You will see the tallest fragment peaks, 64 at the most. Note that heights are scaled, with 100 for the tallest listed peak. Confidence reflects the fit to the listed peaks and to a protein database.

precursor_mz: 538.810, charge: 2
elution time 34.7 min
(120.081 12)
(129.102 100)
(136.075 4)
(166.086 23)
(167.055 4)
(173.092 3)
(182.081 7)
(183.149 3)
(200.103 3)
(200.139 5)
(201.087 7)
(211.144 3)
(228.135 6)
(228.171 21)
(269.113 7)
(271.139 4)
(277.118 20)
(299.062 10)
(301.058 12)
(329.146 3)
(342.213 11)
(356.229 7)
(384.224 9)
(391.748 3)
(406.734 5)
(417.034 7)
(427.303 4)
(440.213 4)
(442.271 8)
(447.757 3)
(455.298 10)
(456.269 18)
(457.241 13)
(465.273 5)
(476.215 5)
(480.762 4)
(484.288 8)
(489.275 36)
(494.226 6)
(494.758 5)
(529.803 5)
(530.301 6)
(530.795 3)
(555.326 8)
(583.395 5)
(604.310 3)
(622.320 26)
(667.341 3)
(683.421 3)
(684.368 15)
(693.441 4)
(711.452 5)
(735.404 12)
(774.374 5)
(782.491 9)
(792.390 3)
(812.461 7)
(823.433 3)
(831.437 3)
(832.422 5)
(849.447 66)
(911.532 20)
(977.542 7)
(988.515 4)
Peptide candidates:
#1 VKNIKQAEF (prob. 0.99)
Elemental formula: C49H81N13O14
Calculated monoisotopic mass: 1075.6026 Da
Cleavages seen: 8 of 8
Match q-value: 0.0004
Precursor neutral mass: 1075.605 Da
Residues the ladder does not order: none
Labelled peaks: 120.081 immonium F, 166.086 y1, 173.092 AE-CO internal, 200.103 QA internal, 200.139 NI-CO internal, 201.087 AE internal, 211.144 b2-NH3, 228.135 NI internal, 228.171 b2, 277.118 y2-H2O, 329.146 QAE internal, 342.213 b3, 356.229 b6++, 391.748 b7++, 427.303 a4, 447.757 b8-NH3++, 455.298 b4, 456.269 b8++, 457.241 KQAE internal, 476.215 y4-H2O, 480.762 y8-NH3++, 484.288 NIKQ internal, 489.275 y8++, 494.226 y4, 529.803 precursor-H2O++, 530.301 precursor-H2O++ isotope, 583.395 b5, 604.310 y5-H2O, 622.320 y5, 693.441 b6-H2O, 711.452 b6, 735.404 y6, 782.491 b7, 831.437 y7-H2O, 832.422 y7-NH3, 849.447 y7, 911.532 b8, 977.542 y8

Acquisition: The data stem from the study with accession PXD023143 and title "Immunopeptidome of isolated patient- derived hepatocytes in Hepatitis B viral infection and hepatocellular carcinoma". The sample derives from Homo sapiens. The sample: extract: HLA-I bound peptides (immunoprecipitation). No enzymatic digestion preceded the measurement of these peptides. Instrument = Orbitrap Fusion Lumos; fragmentation = HCD.